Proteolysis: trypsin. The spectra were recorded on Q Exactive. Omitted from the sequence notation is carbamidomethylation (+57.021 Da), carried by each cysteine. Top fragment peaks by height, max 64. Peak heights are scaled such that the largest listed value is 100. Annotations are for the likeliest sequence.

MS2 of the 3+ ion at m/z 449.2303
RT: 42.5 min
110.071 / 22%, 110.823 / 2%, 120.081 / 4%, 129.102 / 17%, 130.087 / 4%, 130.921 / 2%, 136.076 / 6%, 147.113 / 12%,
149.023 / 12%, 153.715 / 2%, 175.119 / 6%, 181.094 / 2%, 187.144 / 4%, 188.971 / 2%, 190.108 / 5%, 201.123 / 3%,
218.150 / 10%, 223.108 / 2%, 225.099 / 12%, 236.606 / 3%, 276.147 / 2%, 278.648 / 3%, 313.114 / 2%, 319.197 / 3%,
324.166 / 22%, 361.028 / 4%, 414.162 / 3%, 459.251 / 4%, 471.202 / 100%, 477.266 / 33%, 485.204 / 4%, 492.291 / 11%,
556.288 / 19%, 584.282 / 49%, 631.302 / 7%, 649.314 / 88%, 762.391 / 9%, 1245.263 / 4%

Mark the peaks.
[(147.113, "y1"), (218.150, "y2"), (319.197, "y3"), (477.266, "y5"), (649.314, "y7"), (225.099, "b2"), (324.166, "b3"), (471.202, "b4"), (584.282, "b5"), (129.102, "y1-H2O"), (130.087, "y1-NH3"), (201.123, "y2-NH3"), (459.251, "y5-H2O"), (631.302, "y7-H2O"), (556.288, "a5"), (110.071, "immonium H")]

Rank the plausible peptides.
HSVM(+15.99)IIGDTGTAK
Reliability: secure, 99%